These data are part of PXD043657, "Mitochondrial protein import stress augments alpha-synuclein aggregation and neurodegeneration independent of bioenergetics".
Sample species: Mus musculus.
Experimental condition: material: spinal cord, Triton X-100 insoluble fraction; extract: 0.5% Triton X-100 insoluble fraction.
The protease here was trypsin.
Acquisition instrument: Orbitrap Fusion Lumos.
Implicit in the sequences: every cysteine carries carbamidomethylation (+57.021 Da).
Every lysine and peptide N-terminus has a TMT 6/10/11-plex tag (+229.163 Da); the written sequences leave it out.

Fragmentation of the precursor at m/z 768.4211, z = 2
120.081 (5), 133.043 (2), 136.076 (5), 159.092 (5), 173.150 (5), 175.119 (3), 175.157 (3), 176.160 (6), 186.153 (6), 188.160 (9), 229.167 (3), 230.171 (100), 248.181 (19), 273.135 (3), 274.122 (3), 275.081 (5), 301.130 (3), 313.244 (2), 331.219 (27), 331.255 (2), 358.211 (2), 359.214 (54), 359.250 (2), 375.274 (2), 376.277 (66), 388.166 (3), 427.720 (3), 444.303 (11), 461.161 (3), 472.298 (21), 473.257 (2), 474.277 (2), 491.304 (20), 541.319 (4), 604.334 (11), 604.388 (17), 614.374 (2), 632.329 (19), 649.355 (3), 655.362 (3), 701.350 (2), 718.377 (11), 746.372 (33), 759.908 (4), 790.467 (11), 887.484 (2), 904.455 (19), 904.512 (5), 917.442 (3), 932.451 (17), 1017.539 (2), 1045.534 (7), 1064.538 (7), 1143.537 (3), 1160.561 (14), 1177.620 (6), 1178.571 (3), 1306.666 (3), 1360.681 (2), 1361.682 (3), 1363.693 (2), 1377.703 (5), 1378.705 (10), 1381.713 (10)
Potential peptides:
1. ELCNWLDK (firm)
Modifications: only the fixed ones
Formula: C63[13C]8H112N14[15N]2O19S
Theoretical neutral mass: 1534.8219 Da
Precursor error: +3.7 ppm
Intensity explained: 80%
Protein match: Dystonin (Dst, Q91ZU6)
Residues: 5552-5559
Species: Mus musculus
Measured neutral mass: 1534.828 Da
Stretches of unproven order: none
Peak labels:
376.28	y1
491.30	y2
604.39	y3
790.47	y4
904.51	y5
1064.54	y6
1177.62	y7
359.21	b1
472.30	b2
632.33	b3
746.37	b4
932.45	b5
1045.53	b6
1160.56	b7
359.25	y1-NH3
474.28	y2-NH3
887.48	y5-NH3
1143.54	b7-NH3
331.22	a1
444.30	a2
604.33	a3
718.38	a4
904.46	a5
1017.54	a6
759.91	parent-NH3++
273.14	int NW-CO
274.12	int LC
275.08	int CN
301.13	int NW
388.17	int LCN
461.16	int CNW
133.04	C(cam) immonium
159.09	W immonium
230.17	whole tag